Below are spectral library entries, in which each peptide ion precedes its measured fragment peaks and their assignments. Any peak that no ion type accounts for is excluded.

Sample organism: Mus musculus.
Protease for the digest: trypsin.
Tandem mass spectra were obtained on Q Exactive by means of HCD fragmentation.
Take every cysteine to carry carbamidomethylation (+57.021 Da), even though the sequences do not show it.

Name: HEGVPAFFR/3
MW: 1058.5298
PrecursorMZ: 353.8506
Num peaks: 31
110.072 580 Imm-H
112.087 36 Imm-R-17
120.081 968 Imm-F
141.102 175 int PA-28
157.108 16 y1-18
158.092 118 y1-17
169.097 131 int PA
175.119 470 y1
187.070 13 int EG
191.117 65 int AF-28
219.113 49 int AF
239.114 119 a2
249.098 105 b2-18
267.108 538 b2
267.148 128 int FF-28
295.145 41 int FF
305.160 225 y2-17
306.119 385 b3-18
316.165 29 int PAF
319.175 105 y5(2+)
322.186 312 y2
324.130 456 b3
395.203 440 a4
405.188 24 b4-18
423.198 999 b4
452.230 55 y3-17
469.255 638 y3
523.265 25 y4-17
540.292 559 y4
591.283 31 b6
637.342 111 y5
P(correct): 99%

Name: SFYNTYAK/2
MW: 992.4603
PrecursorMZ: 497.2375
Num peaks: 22
74.061 75 Imm-T
84.081 214 Imm-K-17
87.056 104 Imm-N
120.081 398 Imm-F
129.102 242 y1-18
130.086 130 y1-17
136.075 405 Imm-Y
147.112 182 y1
200.139 21 y2-18
201.122 33 y2-17
207.112 999 a2
216.098 23 int NT
218.149 101 y2
235.107 84 b2
278.113 71 int YN
361.150 60 int YNT-18
379.160 80 int YNT
381.211 75 y3
482.260 70 y4
579.274 36 y5-17
596.299 57 y5
759.364 139 y6
P(correct): 99%

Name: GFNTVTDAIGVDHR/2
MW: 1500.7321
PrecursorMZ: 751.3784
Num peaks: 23
110.071 78 Imm-H
120.081 215 Imm-F
173.127 72 int TV-28
175.119 243 y1
177.101 239 a2
188.102 56 int NT-28
198.087 175 int NT-18
201.122 61 int TV
205.096 132 b2
216.097 137 int NT
312.177 999 y2
319.138 68 b3
402.176 190 b4-18
420.186 130 b4
427.203 56 y3
501.246 52 b5-18
583.293 239 y5
696.376 140 y6
767.418 217 y7
882.438 141 y8
965.474 55 y9-18
983.488 524 y9
1082.557 149 y10
P(correct): 90%

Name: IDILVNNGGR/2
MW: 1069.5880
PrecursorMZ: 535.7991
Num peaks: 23
86.097 999 Imm-L/I
87.056 16 Imm-N
112.087 21 Imm-R-17
158.092 23 y1-17
175.118 70 y1
185.164 34 int LV-28
199.179 84 int IL-28
201.123 106 a2
213.159 31 int LV
214.119 13 int VN
227.175 51 int IL
229.117 195 b2
314.207 15 a3
342.201 115 b3
386.178 15 y4-17
403.207 27 y4
500.221 25 y5-17
517.245 163 y5
599.290 16 y6-17
616.313 255 y6
729.397 179 y7
842.482 72 y8
957.512 48 y9
P(correct): 99%

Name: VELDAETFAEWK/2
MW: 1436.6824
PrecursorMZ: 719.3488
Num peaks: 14
102.055 180 Imm-E
120.081 739 Imm-F
129.102 314 y1-18
130.086 220 y1-17
147.113 318 y1
159.091 151 Imm-W
187.070 94 int DA
201.123 999 a2
229.118 750 b2
300.157 107 int LDA
333.191 286 y2
533.271 198 y4
910.429 186 y7
981.460 152 y8
P(correct): 99%